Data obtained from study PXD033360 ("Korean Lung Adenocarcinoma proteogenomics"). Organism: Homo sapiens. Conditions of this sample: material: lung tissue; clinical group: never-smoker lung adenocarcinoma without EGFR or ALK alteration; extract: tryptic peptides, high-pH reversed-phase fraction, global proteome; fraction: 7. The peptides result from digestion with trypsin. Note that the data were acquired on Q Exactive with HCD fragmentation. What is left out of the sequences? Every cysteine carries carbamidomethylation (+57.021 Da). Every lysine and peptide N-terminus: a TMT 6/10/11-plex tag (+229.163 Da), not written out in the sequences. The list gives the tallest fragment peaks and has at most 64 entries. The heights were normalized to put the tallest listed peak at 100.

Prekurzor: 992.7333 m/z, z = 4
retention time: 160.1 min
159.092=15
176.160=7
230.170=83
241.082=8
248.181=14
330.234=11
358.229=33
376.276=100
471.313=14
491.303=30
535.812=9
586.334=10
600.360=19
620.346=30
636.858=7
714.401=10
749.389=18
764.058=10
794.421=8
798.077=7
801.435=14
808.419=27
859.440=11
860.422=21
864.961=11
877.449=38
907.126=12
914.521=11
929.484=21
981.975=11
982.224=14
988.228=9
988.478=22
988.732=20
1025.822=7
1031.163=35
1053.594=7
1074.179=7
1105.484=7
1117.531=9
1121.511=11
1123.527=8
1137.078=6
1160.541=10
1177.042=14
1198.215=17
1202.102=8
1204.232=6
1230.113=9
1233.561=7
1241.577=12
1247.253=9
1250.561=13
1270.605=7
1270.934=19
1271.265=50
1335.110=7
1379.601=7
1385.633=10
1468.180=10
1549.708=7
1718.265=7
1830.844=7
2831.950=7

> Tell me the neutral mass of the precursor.
Using (m/z − 1.00728) × 4, the mass is 3966.904 Da.

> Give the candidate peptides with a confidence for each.
QLENSLRETWELEEFREGIEEEDQEEDK, 0.99

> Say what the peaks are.
376.276 [y1+], 491.303 [y2+], 620.346 [y3+], 749.389 [y4+], 877.449 [y5+], 1121.511 [y7+], 1250.561 [y8+], 1379.601 [y9+], 1549.708 [y11+], 1177.042 [y17++], 1241.577 [y18++], 1123.527 [y25+++], 1204.232 [y27+++], 358.229 [b1+], 471.313 [b2+], 600.360 [b3+], 714.401 [b4+], 801.435 [b5+], 914.521 [b6+], 535.812 [b7++], 808.419 [b11++], 864.961 [b12++], 929.484 [b13++], 764.058 [b16+++], 1031.163 [b23+++], 1198.215 [b27+++], 859.440 [y5-H2O+], 860.422 [y5-NH3+], 1053.594 [b7-NH3+], 1137.078 [b16-NH3++], 1230.113 [b18-NH3++], 330.234 [a1+], 988.228 [prec-H2O++++], 988.478 [prec-NH3++++], 159.092 [W immonium], 230.170 [intact tag], 988.732 [prec-NH3++++ isotope]

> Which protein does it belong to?
Ribosomal biogenesis protein LAS1L (LAS1L, Q9Y4W2), residues 188 to 215.

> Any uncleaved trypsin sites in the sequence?
The sequence shows 2: after R7 and R16.

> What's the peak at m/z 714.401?
The peak at m/z 714.401 is the ion b4+, which here means the first 4 residues (QLEN), charge 1+.

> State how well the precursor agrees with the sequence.
The error is +0.7 ppm, given a calculated m/z of 992.7326.